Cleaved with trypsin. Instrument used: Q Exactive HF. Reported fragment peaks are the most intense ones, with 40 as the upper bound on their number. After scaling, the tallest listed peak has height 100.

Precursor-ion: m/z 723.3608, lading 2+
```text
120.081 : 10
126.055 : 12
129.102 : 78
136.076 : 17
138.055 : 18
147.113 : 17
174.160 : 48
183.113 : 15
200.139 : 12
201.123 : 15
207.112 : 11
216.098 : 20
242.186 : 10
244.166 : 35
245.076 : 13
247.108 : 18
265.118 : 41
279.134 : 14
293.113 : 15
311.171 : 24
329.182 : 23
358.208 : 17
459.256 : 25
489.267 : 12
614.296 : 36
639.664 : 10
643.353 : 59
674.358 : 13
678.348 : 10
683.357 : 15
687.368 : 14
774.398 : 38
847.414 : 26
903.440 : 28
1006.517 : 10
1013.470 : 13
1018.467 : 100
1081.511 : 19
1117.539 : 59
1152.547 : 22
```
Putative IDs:
- LSQVDESDLTNPK | firm
Modifications: none
Formula: C60H100N16O25
Error: +1.7 ppm
Backbone bonds with an ion: 10 of 12
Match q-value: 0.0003
Observed mass: 1444.707 Da
Residues the ladder does not order: L1-S2, D8-L9
Peak labels: 147.113 (y1) | 244.166 (y2) | 358.208 (y3) | 459.256 (y4) | 687.368 (y6) | 774.398 (y7) | 903.440 (y8) | 1018.467 (y9) | 1117.539 (y10) | 201.123 (b2) | 329.182 (b3) | 129.102 (y1-H2O) | 614.296 (y11-H2O^2+) | 183.113 (b2-H2O) | 311.171 (b3-H2O) | 216.098 (SQ internal) | 245.076 (DE internal)
Likely interfering peptide: EYASFTQEQVDK, charge 2, m/z 722.83; its peaks: 293.113 (b2) | 489.267 (y4) | 847.414 (y7) | 1081.511 (y9) | 1152.547 (y10)